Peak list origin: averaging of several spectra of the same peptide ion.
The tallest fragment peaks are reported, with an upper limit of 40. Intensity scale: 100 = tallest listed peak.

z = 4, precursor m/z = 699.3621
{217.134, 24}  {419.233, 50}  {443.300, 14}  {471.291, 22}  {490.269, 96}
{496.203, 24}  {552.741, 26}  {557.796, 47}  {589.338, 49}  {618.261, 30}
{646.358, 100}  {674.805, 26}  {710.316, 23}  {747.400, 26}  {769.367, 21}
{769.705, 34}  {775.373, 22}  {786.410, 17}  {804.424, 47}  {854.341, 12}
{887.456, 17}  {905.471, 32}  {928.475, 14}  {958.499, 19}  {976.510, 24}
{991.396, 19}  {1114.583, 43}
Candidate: IMLLPEEDPNATHIMIATGTGVAPFR [high]
Mods: none
Formula: C124H200N32O37S2
Monoisotopic mass: 2793.4194 Da
Order not shown by the fragments: I1-L4, P5-A11, T12-I16, P24-R26
Assigned peaks: 217.134 = a2 | 419.233 = y3 | 443.300 = a4 | 471.291 = b4 | 490.269 = y4 | 589.338 = y5 | 646.358 = y6 | 747.400 = y7 | 775.373 = y22 3+ | 786.410 = y15 2+ | 804.424 = y8 | 887.456 = y9-H2O | 905.471 = y9 | 958.499 = y10-H2O | 976.510 = y10

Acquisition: In terms of species, the sample is from Zea mays. Fragmentation mode: CID.